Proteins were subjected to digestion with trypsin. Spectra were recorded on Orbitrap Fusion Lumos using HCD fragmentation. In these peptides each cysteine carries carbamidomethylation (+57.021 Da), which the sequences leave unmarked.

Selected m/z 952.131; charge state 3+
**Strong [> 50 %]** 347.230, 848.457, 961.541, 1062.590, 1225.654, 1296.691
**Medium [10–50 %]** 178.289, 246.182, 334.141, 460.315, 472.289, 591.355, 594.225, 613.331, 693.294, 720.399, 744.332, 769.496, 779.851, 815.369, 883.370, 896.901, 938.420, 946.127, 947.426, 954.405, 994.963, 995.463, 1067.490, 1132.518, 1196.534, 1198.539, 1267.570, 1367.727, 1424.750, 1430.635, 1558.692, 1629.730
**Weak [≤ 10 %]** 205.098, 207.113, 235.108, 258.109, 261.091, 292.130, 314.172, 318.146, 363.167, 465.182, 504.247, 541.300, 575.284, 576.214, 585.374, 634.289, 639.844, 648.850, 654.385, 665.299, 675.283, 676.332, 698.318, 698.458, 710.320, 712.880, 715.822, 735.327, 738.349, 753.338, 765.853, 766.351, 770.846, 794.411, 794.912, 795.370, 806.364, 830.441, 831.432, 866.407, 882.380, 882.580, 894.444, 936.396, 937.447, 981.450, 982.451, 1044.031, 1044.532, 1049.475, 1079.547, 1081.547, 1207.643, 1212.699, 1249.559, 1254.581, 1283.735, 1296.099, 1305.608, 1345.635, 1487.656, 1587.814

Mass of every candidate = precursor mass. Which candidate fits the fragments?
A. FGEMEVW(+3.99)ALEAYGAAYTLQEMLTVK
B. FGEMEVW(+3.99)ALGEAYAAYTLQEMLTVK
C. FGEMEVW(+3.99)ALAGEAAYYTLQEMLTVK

Choice A (FGEMEVW(+3.99)ALEAYGAAYTLQEMLTVK). Tally of matched b and y ions: 33 for A, 26 for B and 21 for C.

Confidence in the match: 90%
What each peak is:
* 205.098 = b2
* 207.113 = internal AY-28
* 235.108 = internal AY
* 246.182 = y2
* 258.109 = internal QE
* 261.091 = internal EM
* 292.130 = internal AYG
* 314.172 = internal ALE
* 334.141 = b3
* 347.230 = y3
* 363.167 = internal AYGA
* 460.315 = y4
* 465.182 = b4
* 504.247 = internal W(+3.99)ALE
* 576.214 = b5-18
* 591.355 = y5
* 594.225 = b5
* 613.331 = y10^2+
* 639.844 = y11-18^2+
* 648.850 = y11^2+
* 665.299 = a6
* 675.283 = b6-18
* 693.294 = b6
* 712.880 = y13^2+
* 720.399 = y6
* 794.411 = y14^2+
* 794.912 = y14^2+ iso1
* 830.441 = y7-18
* 831.432 = y7-17
* 848.457 = y7
* 883.370 = b7
* 894.444 = y16^2+
* 936.396 = b8-18
* 946.127 = p-18^3+
* 954.405 = b8
* 961.541 = y8
* 1049.475 = b9-18
* 1062.590 = y9
* 1067.490 = b9
* 1081.547 = y19^2+
* 1196.534 = b10
* 1207.643 = y10-18
* 1225.654 = y10
* 1249.559 = b11-18
* 1267.570 = b11
* 1296.691 = y11
* 1345.635 = y24-17^2+
* 1367.727 = y12
* 1424.750 = y13
* 1430.635 = b12
* 1487.656 = b13
* 1558.692 = b14
* 1587.814 = y14
* 1629.730 = b15